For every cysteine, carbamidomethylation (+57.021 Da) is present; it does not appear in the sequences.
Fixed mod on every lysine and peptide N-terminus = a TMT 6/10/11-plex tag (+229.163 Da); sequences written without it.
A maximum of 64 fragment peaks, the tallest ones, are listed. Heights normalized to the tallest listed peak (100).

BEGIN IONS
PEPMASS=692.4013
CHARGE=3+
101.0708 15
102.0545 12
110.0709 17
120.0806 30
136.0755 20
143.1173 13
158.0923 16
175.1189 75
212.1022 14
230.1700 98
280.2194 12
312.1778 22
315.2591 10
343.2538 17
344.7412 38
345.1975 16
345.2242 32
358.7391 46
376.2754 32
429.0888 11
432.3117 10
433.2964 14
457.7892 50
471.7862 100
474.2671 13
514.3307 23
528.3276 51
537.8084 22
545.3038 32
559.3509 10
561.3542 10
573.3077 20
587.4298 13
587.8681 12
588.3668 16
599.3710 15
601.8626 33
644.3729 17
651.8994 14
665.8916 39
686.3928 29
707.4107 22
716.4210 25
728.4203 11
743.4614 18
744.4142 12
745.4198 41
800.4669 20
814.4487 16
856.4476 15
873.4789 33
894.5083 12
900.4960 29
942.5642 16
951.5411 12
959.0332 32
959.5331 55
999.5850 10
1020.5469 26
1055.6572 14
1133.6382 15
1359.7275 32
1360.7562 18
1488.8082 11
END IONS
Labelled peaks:
b4++ 471.79
whole tag 230.17
y1+ 175.12
b5++ 528.33
b2++ 358.74
y7+ 745.42
b7++ 665.89
b6++ 601.86
y8+ 873.48
y5+ 545.30
y3+ 345.22
y12+ 1359.73
imm(F) 120.08
precursor-H2O+++ 686.39
y9+ 1020.55
b8++ 716.42
b8-H2O++ 707.41
y6+ 644.37
y1-NH3+ 158.09
b4+ 942.56
imm(Q) 101.07
y8-NH3+ 856.45
y10+ 1133.64
b5+ 1055.66
y4+ 474.27
b1+ 587.43
imm(E) 102.05
b12++ 894.51
Shortlist:
#1 KEPELFQTVAEGLR [99%]
Molecular formula: C88[13C]8H157N21[15N]2O27 | Theoretical neutral mass: 2074.1828 Da | Precursor error: -0.4 ppm | Residues whose order the peaks leave open: P3-E4

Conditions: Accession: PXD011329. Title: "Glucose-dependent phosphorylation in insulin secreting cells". Sample origin: Rattus norvegicus. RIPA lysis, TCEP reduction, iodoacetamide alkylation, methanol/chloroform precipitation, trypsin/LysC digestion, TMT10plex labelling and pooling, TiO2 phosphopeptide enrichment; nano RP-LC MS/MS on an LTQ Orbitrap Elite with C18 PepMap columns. For digestion, trypsin was used. Recorded on LTQ Orbitrap Elite.